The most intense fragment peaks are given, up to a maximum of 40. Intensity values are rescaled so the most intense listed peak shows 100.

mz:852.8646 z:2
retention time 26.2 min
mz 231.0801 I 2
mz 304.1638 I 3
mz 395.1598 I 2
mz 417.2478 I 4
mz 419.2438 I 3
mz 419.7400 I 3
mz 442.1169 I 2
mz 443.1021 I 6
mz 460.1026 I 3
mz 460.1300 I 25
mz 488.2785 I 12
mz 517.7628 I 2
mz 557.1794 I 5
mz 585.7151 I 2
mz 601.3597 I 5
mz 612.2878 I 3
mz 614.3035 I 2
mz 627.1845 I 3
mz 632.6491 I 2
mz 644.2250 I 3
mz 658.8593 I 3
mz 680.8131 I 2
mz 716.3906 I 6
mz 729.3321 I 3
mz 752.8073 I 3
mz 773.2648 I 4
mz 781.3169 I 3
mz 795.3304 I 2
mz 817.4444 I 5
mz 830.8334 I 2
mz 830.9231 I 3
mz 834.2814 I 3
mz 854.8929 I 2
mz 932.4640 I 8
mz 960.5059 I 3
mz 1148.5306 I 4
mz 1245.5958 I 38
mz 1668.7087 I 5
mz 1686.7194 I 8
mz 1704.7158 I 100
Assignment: NDDDPSEDTDIAIER (0.99)
Chemical formula: C67H105N19O33; Calculated monoisotopic mass: 1703.7122 Da; Precursor error: +1.4 ppm; Intensity explained: 80%; Backbone bonds with an ion: 11 of 14; Neutral mass: 1703.715 Da; Specificity: one end was not made by the enzyme; Stretches of unproven order: N1-D3, E14-R15
Explained peaks: y2 304.16, y3 417.25, b4-H2O 442.12, b4-NH3 443.10, b4 460.13, y4 488.28, b5 557.18, y5 601.36, y11-H2O 2+ 614.30, b6-NH3 627.18, b6 644.23, y12 2+ 680.81, y6 716.39, y13-H2O 2+ 729.33, b7 773.26, y7 817.44, y8 932.46, y10 1148.53, y11 1245.60, precursor 1704.72

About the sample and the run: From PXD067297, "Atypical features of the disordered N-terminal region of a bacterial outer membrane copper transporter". The biological material was derived from Caulobacter vibrioides NA1000. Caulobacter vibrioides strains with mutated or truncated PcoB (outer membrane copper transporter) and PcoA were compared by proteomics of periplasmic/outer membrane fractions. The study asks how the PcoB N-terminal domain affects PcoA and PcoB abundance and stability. For digestion, trypsin was used. Data were collected on timsTOF Pro.